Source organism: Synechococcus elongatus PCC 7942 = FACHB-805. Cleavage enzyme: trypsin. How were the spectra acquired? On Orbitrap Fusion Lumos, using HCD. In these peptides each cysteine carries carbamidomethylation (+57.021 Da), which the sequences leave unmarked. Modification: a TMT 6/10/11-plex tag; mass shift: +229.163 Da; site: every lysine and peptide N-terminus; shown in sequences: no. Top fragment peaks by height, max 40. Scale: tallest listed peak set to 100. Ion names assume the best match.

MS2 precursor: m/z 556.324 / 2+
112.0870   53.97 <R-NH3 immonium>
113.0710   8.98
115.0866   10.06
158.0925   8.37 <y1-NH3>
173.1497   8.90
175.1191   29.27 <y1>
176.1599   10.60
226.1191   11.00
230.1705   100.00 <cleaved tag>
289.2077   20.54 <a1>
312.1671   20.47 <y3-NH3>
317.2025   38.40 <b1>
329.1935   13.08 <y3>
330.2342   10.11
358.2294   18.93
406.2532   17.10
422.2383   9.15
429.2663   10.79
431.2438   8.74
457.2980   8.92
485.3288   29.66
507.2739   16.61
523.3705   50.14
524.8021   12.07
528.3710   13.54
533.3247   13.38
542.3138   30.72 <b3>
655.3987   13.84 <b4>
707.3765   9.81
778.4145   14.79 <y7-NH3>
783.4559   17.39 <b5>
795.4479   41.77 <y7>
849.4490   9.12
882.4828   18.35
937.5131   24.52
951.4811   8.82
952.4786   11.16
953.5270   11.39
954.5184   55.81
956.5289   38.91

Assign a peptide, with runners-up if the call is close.
SPQLQPGR
Estimated confidence: almost certain, 99%
Not ruled out: none in contention